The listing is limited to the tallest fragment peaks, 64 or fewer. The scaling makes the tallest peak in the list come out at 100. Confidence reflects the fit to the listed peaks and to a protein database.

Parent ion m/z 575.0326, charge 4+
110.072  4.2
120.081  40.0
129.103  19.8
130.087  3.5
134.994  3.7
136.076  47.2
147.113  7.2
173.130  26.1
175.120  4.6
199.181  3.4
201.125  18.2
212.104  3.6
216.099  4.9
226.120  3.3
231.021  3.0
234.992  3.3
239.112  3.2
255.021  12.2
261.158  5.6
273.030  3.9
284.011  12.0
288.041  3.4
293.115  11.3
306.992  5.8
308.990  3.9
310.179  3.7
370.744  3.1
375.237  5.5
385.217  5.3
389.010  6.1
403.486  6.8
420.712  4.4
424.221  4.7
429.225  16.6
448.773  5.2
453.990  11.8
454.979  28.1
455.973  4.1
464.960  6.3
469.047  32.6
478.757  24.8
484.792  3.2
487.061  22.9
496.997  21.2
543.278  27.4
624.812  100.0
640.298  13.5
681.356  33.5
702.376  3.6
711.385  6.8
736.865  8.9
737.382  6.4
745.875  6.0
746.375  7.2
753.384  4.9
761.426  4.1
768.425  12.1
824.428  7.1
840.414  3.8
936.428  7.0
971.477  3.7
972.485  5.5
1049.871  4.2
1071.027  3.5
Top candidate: [+43.0058]-KQLC[+57.0215]SFEIYEVPWENRR - probable
Elemental formula: C102H153N29O30S
Calculated monoisotopic mass: 2296.1059 Da
Mass error: -2.0 ppm
Intensity explained: 46%
Bond coverage: 7 of 16
Source protein: Cystatin-SN (CST1, P01037)
Precursor neutral mass: 2296.101 Da
Residues whose order the peaks leave open: K1-F6, P12-R16
Peak assignments:
y1+ 175.120
y6++ 429.225
y7++ 478.757
y8++ 543.278
y9++ 624.812
y10++ 681.356
y11++ 745.875
b7+ 936.428
y6-NH3+ 840.414
y6-NH3++ 420.712
y11-H2O++ 736.865
YE internal 293.115
imm. F 120.081
imm. Y 136.076
y11++ iso1 746.375

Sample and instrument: The material is from Homo sapiens. Enzymatic digestion was performed using trypsin. Ions fragmented via HCD.